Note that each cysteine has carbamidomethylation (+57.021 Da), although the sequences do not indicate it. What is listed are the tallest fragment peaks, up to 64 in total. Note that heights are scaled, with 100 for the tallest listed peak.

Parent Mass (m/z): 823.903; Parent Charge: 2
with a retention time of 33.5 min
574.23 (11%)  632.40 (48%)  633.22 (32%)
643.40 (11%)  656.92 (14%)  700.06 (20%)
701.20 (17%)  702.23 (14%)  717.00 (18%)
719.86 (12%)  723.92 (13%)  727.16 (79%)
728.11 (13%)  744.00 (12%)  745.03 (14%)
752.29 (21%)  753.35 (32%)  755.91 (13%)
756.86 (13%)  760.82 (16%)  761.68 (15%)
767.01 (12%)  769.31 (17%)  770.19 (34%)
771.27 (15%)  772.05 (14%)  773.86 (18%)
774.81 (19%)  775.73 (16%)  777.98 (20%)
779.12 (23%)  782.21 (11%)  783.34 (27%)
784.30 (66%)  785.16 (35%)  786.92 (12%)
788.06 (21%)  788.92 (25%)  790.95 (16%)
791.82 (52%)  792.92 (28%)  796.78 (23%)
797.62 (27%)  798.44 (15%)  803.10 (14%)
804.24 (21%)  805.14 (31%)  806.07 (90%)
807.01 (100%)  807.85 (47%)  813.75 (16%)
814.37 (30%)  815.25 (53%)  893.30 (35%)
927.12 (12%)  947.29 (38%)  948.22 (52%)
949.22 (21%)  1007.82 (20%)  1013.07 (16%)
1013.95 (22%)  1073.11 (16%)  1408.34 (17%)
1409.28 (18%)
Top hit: THACTEPYIIATNR [strong]
Matched intensity: 6%; Backbone bonds with an ion: 2 of 13; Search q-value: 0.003
What each peak is: p-H2O++ at 815.25 | y8 at 947.29 | y5 at 574.23

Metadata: Enzyme used for proteolysis: trypsin. Fragmentation: CID. MS2 resolution: low (0.5 m/z tolerance).